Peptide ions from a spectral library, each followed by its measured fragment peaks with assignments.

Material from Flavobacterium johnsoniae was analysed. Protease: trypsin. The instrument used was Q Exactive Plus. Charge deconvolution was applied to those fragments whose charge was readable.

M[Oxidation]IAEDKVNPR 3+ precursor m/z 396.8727
84.081  36 "immonium K-17"
86.097  31 "immonium L/I"
102.055  8 "immonium E"
114.091  12
120.081  20
129.066  10
129.102  61
136.075  12
141.102  8
147.112  10
169.133  37
173.092  16 "internal AE-28"
175.119  16 "y1"
195.112  6
201.086  10 "internal AE"
226.118  12
233.131  44 "a2"
233.163  10
244.128  6 "internal DK"
261.125  7 "b2"
272.171  45 "y2"
289.169  6
298.680  6 "y5-17^2"
317.217  6
332.160  8 "b3"
369.186  9 "y3-17"
386.213  67 "y3"
429.225  7 "y7^2"
439.180  8
485.282  65 "y4"
567.276  8
577.333  14
613.376  33 "y5"
721.384  8
728.403  69 "y6"
839.435  43 "y7-18"
928.482  65 "y8"
938.464  42
1051.550  100
1124.603  46
Confidence: confident